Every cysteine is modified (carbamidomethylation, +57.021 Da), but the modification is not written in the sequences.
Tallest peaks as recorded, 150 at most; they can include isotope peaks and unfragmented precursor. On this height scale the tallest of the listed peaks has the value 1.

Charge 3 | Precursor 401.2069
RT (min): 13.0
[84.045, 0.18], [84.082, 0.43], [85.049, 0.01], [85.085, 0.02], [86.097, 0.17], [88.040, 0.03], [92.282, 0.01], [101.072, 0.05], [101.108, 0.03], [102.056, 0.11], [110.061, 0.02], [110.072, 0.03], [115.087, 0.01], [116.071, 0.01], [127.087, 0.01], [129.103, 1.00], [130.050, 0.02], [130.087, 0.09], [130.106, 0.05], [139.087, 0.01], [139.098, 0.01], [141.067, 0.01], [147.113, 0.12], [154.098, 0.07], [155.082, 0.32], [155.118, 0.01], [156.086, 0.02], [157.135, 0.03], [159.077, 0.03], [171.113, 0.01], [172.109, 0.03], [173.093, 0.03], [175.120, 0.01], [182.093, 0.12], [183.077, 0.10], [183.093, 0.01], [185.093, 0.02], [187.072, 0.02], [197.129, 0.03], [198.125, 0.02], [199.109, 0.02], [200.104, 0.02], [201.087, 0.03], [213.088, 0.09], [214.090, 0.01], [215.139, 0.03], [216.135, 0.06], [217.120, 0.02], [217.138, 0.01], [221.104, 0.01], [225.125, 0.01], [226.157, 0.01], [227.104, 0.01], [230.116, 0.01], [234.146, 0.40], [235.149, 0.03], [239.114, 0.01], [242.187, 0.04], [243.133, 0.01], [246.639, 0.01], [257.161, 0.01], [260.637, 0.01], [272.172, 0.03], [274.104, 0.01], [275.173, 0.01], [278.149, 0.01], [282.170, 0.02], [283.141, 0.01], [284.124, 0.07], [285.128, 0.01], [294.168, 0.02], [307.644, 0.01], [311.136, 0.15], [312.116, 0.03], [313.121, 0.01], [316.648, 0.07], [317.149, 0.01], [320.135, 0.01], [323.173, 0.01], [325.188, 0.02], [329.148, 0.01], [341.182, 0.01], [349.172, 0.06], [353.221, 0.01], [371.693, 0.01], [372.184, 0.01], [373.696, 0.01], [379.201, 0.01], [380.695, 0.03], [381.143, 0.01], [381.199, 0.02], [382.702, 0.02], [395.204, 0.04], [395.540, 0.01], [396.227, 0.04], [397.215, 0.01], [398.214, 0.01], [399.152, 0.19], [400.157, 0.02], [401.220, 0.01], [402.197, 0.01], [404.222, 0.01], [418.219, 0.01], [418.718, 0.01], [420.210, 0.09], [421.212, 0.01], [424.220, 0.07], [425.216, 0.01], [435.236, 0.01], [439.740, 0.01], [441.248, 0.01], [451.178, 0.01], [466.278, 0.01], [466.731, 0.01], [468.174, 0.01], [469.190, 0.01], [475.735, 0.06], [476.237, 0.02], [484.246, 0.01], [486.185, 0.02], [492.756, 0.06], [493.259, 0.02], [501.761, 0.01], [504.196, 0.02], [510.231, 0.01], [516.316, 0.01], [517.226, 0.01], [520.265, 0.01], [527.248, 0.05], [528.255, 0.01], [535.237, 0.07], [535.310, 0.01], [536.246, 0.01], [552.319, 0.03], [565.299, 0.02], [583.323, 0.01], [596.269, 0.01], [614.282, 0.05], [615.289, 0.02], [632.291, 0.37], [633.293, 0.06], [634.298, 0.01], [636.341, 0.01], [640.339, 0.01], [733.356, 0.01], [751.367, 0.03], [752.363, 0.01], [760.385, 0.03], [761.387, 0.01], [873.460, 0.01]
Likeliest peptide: QAELKPDADSK (prob. 0.99)
Modified residues: none; Formula: C50H84N14O20; Theoretical neutral mass: 1200.5986 Da; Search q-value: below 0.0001; Species: Gibberella zeae; Neutral mass: 1200.599 Da; Stretches of unproven order: Q1-A2
What each peak is:
- 129.10: y1-H2O+
- 84.08: imm. K-NH3
- 234.15: y2+
- 632.29: y6+
- 399.15: int(PDAD)
- 84.05: imm. E-H2O
- 86.10: imm. L/I
- 311.14: b3-H2O+
- 147.11: y1+
- 182.09: b2-H2O+
- 102.06: imm. E
- 183.08: b2-NH3+
- 130.09: y1-NH3+
- 213.09: int(PD)
- 420.21: y4+
- 424.22: b4-H2O+
- 535.24: y5+
- 284.12: int(PDA)
- 316.65: y6++
- 633.29: y6+ M+1
- 216.14: y2-H2O+
- 475.74: b9-H2O++
- 349.17: y3+
- 492.76: y9-H2O++
- 101.07: a1+
- 130.11: y1-H2O+ M+1
- 614.28: y6-H2O+
- 242.19: int(LK)
- 395.20: parent-H2O+++
- 235.15: y2+ M+1
- 172.11: a2+
- 159.08: int(DA-CO)
- 552.32: b5-H2O+
- 312.12: b3-NH3+
- 380.70: y7++
- 201.09: int(AE)
- 173.09: int(AE-CO)
- 88.04: imm. D
- 101.11: imm. K
- 760.39: y7+
- 215.14: int(EL-CO)
- 217.12: y2-NH3+
- 476.24: b9-H2O++ M+1
- 187.07: int(DA)
- 325.19: b6-H2O++
- 400.16: int(PDAD) M+1
- 381.20: y7++ M+1
- 615.29: y6-H2O+ M+1
- 493.26: y9-H2O++ M+1
- 200.10: b2+
- 486.19: int(PDADS)
- 185.09: int(PD-CO)
- 382.70: b7-H2O++
- 85.09: imm. K-NH3 M+1
- 341.18: int(KPD)
- 329.15: b3+
- 421.21: y4+ M+1
- 317.15: y6++ M+1
- 402.20: y4-H2O+
- 395.54: parent-H2O+++ M+1
- 372.18: y7-NH3++
- 274.10: int(ADS)
- 225.13: int(EL-H2O)
- 517.23: y5-H2O+
- 307.64: y6-H2O++
- 85.05: imm. E-H2O M+1
- 217.14: y2-H2O+ M+1
- 501.76: y9++
- 371.69: y7-H2O++
- 226.16: int(KP)
- 634.30: y6+ M+2
- 214.09: int(PD) M+1
- 418.22: b8-H2O++
- 761.39: y7+ M+1
- 418.72: b8-H2O++ M+1
- 313.12: b3-NH3+ M+1
- 243.13: int(EL)
- 285.13: int(PDA) M+1

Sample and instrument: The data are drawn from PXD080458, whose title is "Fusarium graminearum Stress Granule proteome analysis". The sample material stems from Fusarium graminearum. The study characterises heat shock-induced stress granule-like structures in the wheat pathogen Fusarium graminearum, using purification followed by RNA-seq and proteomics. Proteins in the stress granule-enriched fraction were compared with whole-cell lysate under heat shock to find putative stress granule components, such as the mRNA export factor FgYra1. Sample conditions: extract: stress granule-enriched fraction. The digest was prepared with trypsin. Tandem mass spectra were obtained on Q Exactive.